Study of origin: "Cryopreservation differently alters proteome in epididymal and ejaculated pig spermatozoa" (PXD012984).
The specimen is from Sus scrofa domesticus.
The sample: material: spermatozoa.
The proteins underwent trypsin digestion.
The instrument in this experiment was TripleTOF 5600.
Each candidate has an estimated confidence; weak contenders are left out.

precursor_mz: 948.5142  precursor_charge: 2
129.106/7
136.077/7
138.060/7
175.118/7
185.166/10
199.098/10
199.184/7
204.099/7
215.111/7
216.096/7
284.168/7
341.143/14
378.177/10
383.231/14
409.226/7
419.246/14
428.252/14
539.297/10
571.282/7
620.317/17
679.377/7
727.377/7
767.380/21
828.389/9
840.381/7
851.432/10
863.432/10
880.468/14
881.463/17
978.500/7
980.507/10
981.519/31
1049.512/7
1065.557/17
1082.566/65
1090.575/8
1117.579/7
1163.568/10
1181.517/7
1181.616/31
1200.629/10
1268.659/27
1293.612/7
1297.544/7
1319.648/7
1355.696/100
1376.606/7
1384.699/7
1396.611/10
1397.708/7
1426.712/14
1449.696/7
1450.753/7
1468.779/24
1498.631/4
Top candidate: LVNTLSSVTTLFSNPFR (99%)
PTMs: none; Formula: C86H138N22O26; Calculated mass: 1895.0153 Da; Mass error: -0.7 ppm; Matched intensity: 57%; Cleavages seen: 11 of 16; Observed mass: 1895.014 Da; Residues whose order the peaks leave open: L1-T4, S13-N14, P15-F16
Peak labels: {"175.118": "y(1)", "185.166": "a(2)", "216.096": "internal NT", "419.246": "y(3)", "428.252": "b(4)", "620.317": "y(5)", "767.380": "y(6)", "863.432": "y(7)-17", "880.468": "y(7)", "981.519": "y(8)", "1065.557": "y(9)-17", "1082.566": "y(9)", "1181.616": "y(10)", "1268.659": "y(11)", "1355.696": "y(12)", "1450.753": "y(13)-18", "1468.779": "y(13)"}